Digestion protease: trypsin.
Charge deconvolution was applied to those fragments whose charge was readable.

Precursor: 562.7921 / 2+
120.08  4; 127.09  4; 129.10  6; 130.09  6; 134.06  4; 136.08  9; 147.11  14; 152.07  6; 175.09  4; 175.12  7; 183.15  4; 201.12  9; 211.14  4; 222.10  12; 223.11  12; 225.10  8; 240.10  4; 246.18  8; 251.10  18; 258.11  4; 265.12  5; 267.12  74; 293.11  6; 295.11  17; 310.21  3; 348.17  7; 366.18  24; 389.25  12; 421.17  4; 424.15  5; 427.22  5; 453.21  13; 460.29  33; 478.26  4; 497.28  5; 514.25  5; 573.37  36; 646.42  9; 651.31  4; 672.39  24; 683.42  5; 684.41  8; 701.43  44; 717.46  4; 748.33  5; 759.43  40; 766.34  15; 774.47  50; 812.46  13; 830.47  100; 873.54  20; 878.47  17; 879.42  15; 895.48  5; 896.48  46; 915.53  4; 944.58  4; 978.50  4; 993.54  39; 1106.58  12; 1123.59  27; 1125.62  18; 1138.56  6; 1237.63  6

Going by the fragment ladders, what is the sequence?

For the precursor at m/z 562.7921 in charge state 2+, the neutral mass is 1123.570 Da.

Starting from water plus a proton (19.018), the y series reads from the C-terminus:
y1 175.12: +156.10 = R
y3 389.25: +214.13 = maybe L/I + T; order not shown
y4 460.29: +71.04 = A
y5 573.37: +113.08 = L/I
y6 701.43: +128.06 = Q
y7 830.47: +129.04 = E
y8 993.54: +163.07 = Y
From the final y ion to the full peptide (MH+): 131.04 = M

b-ion series, N-terminus onward, starting at 1.007 (a proton):
b2 295.11: +294.10 = maybe F + M(+15.99), or M + Y; order not shown
b3 424.15: +129.04 = E

Result: MYEQLA[gap 214.13]R, incomplete where a mass is shown. Any L could be I.

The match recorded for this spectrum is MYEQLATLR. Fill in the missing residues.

Gap 214.13 -> TL (214.132)
The peptide's calculated mass is 1123.570 Da.

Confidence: 0.99
Fragment annotation:
136.08  imm(Y)
175.12  y1
240.10  int(EQ-H2O)
258.11  int(EQ)
265.12  int(YE-CO)
267.12  a2
293.11  int(YE)
295.11  b2
389.25  y3
421.17  int(YEQ)
424.15  b3
460.29  y4
497.28  y8^2
573.37  y5
683.42  y6-H2O
684.41  y6-NH3
701.43  y6
812.46  y7-H2O
830.47  y7
993.54  y8